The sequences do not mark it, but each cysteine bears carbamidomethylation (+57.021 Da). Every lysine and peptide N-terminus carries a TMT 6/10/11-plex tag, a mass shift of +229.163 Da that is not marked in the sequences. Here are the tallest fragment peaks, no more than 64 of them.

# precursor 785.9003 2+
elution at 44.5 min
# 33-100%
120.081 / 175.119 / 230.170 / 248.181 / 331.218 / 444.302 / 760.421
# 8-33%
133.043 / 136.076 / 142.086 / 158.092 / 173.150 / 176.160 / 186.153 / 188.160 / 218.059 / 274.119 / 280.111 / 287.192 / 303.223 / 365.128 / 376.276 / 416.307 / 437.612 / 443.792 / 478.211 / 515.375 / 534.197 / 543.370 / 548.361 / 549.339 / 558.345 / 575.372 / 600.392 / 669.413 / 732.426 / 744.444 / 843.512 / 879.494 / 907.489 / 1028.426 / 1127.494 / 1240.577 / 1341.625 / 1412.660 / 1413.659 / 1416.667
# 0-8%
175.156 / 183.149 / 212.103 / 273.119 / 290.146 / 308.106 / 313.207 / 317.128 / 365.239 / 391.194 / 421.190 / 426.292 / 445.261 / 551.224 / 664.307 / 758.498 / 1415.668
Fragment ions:
| m/z | ion |
|---|---|
| 175.119 | y1 +R |
| 290.146 | y2 +D |
| 391.194 | y3 +T |
| 551.224 | y4 +C |
| 664.307 | y5 +L |
| 1028.426 | y8 +GCF |
| 1127.494 | y9 +V |
| 1240.577 | y10 +L |
| 331.218 | b1 +T |
| 444.302 | b2 +L |
| 543.370 | b3 +V |
| 600.392 | b4 +G |
| 760.421 | b5 +C |
| 907.489 | b6 +F |
| 158.092 | y1-NH3 |
| 273.119 | y2-NH3 |
| 534.197 | y4-NH3 |
| 426.292 | b2-H2O |
| 303.223 | a1 |
| 416.307 | a2 |
| 515.375 | a3 |
| 732.426 | a5 |
| 879.494 | a6 |
| 218.059 | int. GC |
| 280.111 | int. CF-CO |
| 308.106 | int. CF |
| 317.128 | int. VGC |
| 365.128 | int. GCF |
| 421.190 | int. CFL |
| 478.211 | int. GCFL |
| 120.081 | Imm-F |
| 133.043 | Imm-C(cam) |
| 230.170 | cleaved tag |
Peptide matches:
* TLVGCFLCTDR (high)
Theoretical neutral mass: 1569.7846 Da
Intensity explained: 65%
Bonds covered: 10 of 10
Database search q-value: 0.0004
Precursor neutral mass: 1569.786 Da
Order not fixed by the main ion series: none

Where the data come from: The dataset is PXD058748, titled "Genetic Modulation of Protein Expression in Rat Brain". Source species: Rattus norvegicus. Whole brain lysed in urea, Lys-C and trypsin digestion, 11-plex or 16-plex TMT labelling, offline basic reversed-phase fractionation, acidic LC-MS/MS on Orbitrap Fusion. Sample details: material: whole brain. Proteins were subjected to digestion with trypsin. Spectra were recorded on Orbitrap Fusion using HCD fragmentation.